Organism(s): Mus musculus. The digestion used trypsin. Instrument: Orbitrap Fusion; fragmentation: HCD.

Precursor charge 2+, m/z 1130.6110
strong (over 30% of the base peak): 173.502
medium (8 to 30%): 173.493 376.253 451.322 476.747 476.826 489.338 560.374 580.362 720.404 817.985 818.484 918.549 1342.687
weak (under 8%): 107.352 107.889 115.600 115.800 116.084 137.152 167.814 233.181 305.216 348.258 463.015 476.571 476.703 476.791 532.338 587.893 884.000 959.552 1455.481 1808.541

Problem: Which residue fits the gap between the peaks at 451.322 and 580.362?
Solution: The peaks are 129.040 apart, matching glutamate (E) with residue mass 129.043.

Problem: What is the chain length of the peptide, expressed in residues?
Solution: It contains 15 residues.

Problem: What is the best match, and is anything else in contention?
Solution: (tmtpro)-AIAC(cam)VVTAC(cam)STELEK(tmtpro) (almost certain)

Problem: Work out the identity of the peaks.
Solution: tag ion = 305.22; a1 = 348.26; b1 = 376.25; y1 = 451.32; b2 = 489.34; b3 = 560.37; y2 = 580.36; b4 = 720.40; b6 = 918.55; y9 = 1342.69